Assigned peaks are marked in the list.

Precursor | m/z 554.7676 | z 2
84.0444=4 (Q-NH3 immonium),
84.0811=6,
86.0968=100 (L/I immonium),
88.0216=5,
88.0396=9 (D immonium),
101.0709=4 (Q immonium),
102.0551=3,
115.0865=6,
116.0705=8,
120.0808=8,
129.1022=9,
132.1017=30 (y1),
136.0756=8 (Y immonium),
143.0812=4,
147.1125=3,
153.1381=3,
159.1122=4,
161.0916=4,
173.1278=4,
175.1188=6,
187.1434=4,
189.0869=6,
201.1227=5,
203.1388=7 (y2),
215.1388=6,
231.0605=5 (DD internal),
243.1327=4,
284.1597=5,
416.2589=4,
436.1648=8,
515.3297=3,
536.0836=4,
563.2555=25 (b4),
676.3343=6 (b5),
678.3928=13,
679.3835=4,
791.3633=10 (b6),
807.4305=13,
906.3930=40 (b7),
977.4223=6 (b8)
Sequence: RQYDIDDAI (firm, 98%)
Modified residues: none
Elemental formula: C47H73N13O18
Theoretical neutral mass: 1107.5197 Da
Error: +0.9 ppm
Share of listed intensity explained: 63%
Bond coverage: 5 of 8
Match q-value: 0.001
Protein's organism: Homo sapiens
Precursor neutral mass: 1107.521 Da
Order taken from the database: R1-D4

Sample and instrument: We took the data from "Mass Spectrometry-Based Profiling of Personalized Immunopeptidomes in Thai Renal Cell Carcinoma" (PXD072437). organism=Homo sapiens. Sample details: material: kidney tumour tissue; clinical group: renal cell carcinoma; extract: HLA class I immunopeptides (W6/32 immunoprecipitation); fraction: 2. Sample preparation did not include digestion with a protease. Run on Q Exactive HF.